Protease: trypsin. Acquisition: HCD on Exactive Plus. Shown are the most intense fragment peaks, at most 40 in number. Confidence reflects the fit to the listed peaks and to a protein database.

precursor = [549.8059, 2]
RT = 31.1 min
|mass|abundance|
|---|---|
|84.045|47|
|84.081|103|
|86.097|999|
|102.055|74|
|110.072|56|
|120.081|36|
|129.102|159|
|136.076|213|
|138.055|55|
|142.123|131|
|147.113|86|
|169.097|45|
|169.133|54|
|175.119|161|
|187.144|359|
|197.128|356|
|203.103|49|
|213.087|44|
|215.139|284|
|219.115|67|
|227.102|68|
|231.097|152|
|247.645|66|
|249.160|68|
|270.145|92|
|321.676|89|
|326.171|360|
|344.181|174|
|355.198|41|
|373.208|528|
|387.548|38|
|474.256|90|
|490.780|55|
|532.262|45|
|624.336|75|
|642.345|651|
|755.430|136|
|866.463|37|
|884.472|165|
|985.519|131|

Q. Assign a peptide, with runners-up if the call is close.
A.
#1 ITELPATPEK | 99%

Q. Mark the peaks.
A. 86.097 Imm-L/I, 642.345 y6+, 373.208 y3+, 326.171 b3-H2O+, 187.144 a2+, 197.128 b2-H2O+, 215.139 b2+, 344.181 b3+, 884.472 y8+, 129.102 y1-H2O+, 231.097 int(TE), 755.430 y7+, 985.519 y9+, 84.081 Imm-K-NH3, 270.145 int(PAT), 474.256 y4+, 321.676 y6++, 147.113 y1+, 624.336 y6-H2O+, 102.055 Imm-E, 227.102 int(PE), 203.103 int(TE-CO), 84.045 Imm-E-H2O, 169.097 int(PA), 213.087 int(TE-H2O), 355.198 y3-H2O+, 866.463 y8-H2O+

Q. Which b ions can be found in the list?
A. b2 and b3.

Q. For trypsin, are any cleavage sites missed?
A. No site was missed.

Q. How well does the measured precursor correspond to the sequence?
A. With a calculated m/z of 549.8057, the error comes to +0.4 ppm.